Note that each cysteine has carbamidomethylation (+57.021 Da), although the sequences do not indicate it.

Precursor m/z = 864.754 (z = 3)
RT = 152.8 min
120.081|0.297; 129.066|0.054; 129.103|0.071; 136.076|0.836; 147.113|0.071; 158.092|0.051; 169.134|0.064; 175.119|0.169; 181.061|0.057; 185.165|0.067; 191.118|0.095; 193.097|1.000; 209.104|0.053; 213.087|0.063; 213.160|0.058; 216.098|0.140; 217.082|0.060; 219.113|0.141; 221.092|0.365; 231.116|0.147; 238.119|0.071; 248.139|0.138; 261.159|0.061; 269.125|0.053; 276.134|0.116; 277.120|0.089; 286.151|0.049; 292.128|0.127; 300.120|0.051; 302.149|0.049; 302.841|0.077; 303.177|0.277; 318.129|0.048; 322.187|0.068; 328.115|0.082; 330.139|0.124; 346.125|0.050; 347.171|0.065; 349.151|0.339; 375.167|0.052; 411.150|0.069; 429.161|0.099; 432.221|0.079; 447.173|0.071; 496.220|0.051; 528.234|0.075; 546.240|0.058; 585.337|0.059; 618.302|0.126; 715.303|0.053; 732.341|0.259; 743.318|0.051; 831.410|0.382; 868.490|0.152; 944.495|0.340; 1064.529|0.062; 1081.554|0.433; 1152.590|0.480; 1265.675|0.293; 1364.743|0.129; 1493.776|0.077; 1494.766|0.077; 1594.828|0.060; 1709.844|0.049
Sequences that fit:
  GYQFASQTDTEVIAHLVNWEQR, probability 0.99
Molecular formula: C115H170N32O37; Monoisotopic mass: 2591.2405 Da; Cleavages seen: 16 of 21; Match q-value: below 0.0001; Protein: Glutamine--fructose-6-phosphate aminotransferase [isomerizing] (glmS, B4F0F0); Residues: 116-137; Precursor neutral mass: 2591.240 Da; Order taken from the database: G1-Y2, A5-D9
Peak identities: y1 +R (175.119) | y2 +Q (303.177) | y3 +E (432.221) | y4 +W (618.302) | y5 +N (732.341) | y6 +V (831.410) | y7 +L (944.495) | y8 +H (1081.554) | y9 +A (1152.590) | y10 +I (1265.675) | y11 +V (1364.743) | y12 +E (1493.776) | y13 +T (1594.828) | b2 +GY (221.092) | b3 +Q (349.151) | b4 +F (496.220) | y1-NH3 (158.092) | y2-NH3 (286.151) | y8-NH3 (1064.529) | a2 (193.097) | internal VI-CO (185.165) | internal FA-CO (191.118) | internal AH (209.104) | internal VI (213.160) | internal SQ (216.098) | internal TD (217.082) | internal FA (219.113) | internal QF-CO (248.139) | internal QF (276.134) | internal YQ (292.128) | internal TDT-H2O (300.120) | internal TDT (318.129) | internal IAH (322.187) | internal DTE-H2O (328.115) | internal DTE (346.125) | internal QFA (347.171) | internal TDTE (447.173) | imm(F) (120.081) | imm(Y) (136.076)

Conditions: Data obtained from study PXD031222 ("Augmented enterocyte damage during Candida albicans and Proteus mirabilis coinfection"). Organisms in this study: Candida albicans and Proteus mirabilis HI4320. Conditions of this sample: strain: HI4320; medium: KBM cell culture medium; treatment: none (unconditioned medium); time: 5 h. Enzymatic digestion was performed using trypsin. Source instrument: Q Exactive HF.